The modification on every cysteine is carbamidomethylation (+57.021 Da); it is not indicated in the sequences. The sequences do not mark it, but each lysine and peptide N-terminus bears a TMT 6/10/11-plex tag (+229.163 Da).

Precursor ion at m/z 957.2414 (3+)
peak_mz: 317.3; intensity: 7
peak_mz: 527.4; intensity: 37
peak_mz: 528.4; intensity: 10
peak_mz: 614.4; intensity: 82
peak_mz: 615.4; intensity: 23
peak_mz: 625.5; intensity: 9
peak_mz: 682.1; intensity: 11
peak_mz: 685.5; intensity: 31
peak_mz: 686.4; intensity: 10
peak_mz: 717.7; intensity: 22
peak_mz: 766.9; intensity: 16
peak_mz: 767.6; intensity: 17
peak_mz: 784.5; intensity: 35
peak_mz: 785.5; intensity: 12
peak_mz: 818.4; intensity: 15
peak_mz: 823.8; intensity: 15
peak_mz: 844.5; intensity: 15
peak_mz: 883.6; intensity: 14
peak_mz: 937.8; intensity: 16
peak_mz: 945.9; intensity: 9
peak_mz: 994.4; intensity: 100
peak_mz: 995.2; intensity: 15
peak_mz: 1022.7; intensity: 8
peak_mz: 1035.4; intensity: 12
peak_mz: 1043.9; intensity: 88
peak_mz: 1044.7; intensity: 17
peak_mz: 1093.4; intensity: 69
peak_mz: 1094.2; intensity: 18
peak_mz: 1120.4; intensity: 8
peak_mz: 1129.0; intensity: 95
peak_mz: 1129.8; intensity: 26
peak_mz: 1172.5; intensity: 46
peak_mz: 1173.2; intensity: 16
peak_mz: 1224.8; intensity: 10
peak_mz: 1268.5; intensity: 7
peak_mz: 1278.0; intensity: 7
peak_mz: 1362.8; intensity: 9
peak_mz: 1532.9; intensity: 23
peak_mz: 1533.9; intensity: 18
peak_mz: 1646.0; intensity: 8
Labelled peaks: 527.4 = y5 | 614.4 = y6 | 685.5 = y7 | 784.5 = y8 | 883.6 = y9 | 1224.8 = y12 | 1022.7 = b8 | 625.5 = b10++ | 1362.8 = b11 | 682.1 = b11++ | 717.7 = b12++ | 1532.9 = b13 | 766.9 = b13++ | 1646.0 = b14 | 823.8 = b14++ | 937.8 = b16++ | 994.4 = b17++ | 1043.9 = b18++ | 1093.4 = b19++ | 1129.0 = b20++ | 1172.5 = b21++ | 528.4 = y5 M+1 | 615.4 = y6 M+1 | 686.4 = y7 M+1 | 785.5 = y8 M+1 | 1533.9 = b13 M+1
Peptide candidates: {"SPPAEVLVNIIAVLNNLVVASPIAAR": 0.90}
Modified residues: only the fixed ones
Theoretical neutral mass: 2868.7004 Da
Error: +0.7 ppm
Intensity explained: 81%
Cleavages seen: 12 of 25
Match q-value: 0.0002
Neutral mass: 2868.702 Da
Stretches of unproven order: S1-V8, N9-I10, P22-R26

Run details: The sample is from Homo sapiens. Protease used: trypsin. The fragmentation method was CID, and the measurements were made on Orbitrap Fusion Lumos. Expect fragment mass errors of up to 0.5 m/z.